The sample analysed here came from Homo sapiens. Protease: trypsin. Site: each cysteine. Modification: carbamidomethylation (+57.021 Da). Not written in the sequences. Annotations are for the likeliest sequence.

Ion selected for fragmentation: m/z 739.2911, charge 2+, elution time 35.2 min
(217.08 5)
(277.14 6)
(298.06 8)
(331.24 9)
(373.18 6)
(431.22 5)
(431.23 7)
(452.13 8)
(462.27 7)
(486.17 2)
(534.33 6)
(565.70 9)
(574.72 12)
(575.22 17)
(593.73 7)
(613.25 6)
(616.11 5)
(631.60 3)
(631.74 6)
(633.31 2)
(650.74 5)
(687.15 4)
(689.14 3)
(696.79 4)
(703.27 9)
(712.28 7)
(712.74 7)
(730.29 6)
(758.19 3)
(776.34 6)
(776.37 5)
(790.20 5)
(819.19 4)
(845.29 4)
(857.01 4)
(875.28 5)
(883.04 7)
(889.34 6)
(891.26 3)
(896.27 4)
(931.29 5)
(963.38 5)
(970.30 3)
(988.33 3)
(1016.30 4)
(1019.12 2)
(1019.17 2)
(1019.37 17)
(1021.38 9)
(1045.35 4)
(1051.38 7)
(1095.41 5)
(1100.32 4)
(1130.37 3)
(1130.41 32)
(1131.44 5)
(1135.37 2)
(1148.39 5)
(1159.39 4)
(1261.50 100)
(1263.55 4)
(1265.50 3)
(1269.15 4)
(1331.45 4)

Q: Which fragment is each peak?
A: {"y(9)": 1261.50, "y(8)-H2O": 1130.41, "y(7)": 1019.37, "y(8)-H2O(2+)": 565.70, "y(3)": 331.24, "y(4)": 462.27, "y(6)": 776.34, "precursor-H2O(2+)": 730.29, "b(2)": 217.08, "int. EY[+79.9663]Y[+79.9663]": 616.11, "b(10)": 1331.45, "b(7)": 1016.30, "int. Y[+79.9663]Y[+79.9663]AM": 689.14}

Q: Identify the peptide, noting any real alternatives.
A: SEIEY[+79.9663]Y[+79.9663]AMLAK (firm)

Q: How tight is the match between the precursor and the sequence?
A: The theoretical value, m/z 739.2897, yields a relative error of +1.9 ppm.

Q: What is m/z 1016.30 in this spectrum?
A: m/z 1016.30, ion b(7), the first 7 residues (SEIEYYA), charge 1+.

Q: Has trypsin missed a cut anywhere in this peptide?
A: None.